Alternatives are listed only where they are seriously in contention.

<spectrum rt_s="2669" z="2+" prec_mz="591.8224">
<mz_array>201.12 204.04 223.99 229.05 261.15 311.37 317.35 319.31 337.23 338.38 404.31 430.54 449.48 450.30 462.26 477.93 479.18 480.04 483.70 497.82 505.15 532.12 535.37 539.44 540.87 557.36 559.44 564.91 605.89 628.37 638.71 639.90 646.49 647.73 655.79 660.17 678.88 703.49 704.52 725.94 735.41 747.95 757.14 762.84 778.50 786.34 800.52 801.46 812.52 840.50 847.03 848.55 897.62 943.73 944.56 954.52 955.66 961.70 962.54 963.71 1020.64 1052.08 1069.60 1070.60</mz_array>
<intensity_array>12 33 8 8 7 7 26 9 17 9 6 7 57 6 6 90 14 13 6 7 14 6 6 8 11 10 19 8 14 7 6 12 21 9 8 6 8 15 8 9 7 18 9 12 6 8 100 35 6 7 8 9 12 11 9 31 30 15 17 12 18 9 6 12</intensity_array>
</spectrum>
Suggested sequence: LDGPPGSEIIGK - 99%
Modifications: none
Precursor mass error: +0.9 ppm
Intensity explained: 55%
Bond coverage: 10 of 11
Termini: one end was not made by the enzyme
Matched peaks: 204.04 [y2], 317.35 [y3], 430.54 [y4], 559.44 [y5], 646.49 [y6], 703.49 [y7], 800.52 [y8], 897.62 [y9], 449.48 [y9^2], 954.52 [y10], 477.93 [y10^2], 1069.60 [y11], 535.37 [y11^2], 229.05 [b2], 628.37 [y6-H2O], 462.26 [b5-H2O], 735.41 [b8-H2O], 848.55 [b9-H2O], 961.70 [b10-H2O], 201.12 [a2], 704.52 [y7+i], 801.46 [y8+i]

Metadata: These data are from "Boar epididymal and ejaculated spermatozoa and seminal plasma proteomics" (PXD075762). The specimen is from Sus scrofa domesticus. Recorded for this sample: strain: Pietrain; material: ejaculated spermatozoa; health: mature fertile; fraction: gel band 16; extract: SDS extraction, SDS-PAGE in-gel tryptic digest. Proteolysis was carried out with trypsin. Measured on LTQ Orbitrap Velos (CID). Fragments were measured at unit resolution, so match them within 0.5 m/z.